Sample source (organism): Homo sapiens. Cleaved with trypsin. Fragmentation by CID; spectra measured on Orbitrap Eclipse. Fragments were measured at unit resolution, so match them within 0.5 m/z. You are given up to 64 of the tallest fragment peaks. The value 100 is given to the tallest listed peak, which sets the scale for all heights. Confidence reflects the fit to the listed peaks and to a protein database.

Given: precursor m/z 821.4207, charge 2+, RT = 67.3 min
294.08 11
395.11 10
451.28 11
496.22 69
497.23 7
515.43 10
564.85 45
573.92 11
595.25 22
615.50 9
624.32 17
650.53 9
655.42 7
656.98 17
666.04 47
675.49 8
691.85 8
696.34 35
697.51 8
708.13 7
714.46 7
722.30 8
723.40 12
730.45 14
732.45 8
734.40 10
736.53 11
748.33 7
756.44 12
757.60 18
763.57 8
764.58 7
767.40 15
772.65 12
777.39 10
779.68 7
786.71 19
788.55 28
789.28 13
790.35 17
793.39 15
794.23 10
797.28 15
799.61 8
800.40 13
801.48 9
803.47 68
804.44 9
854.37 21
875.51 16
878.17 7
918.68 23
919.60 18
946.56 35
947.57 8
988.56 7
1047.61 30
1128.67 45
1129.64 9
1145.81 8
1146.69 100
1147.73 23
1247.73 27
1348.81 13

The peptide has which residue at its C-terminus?
The residue is cysteine (C).

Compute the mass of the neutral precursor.
The value is 1640.827 Da, the product of (m/z − 1.00728) and 2.

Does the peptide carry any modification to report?
Yes - a TMTpro tag on the N-terminus and carbamidomethylation on C12.

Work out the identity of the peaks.
y2 294.08
y3 395.11
y4 496.22
y4 M+1 497.23
y5 595.25
b3 675.49
y6 696.34
y6 M+1 697.51
y7 767.40
b4 788.55
y8 854.37
b5 875.51
b6 946.56
b6 M+1 947.57
b7 1047.61
b8-H2O 1128.67
b8 1146.69
b8 M+1 1147.73
b9 1247.73
b10 1348.81

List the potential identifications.
[+304.2071]-IQELSATVTTDC[+57.0215]
Est. probability: 0.99

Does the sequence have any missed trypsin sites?
No.

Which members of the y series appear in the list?
y2, y3, y4, y5, y6, y7 and y8.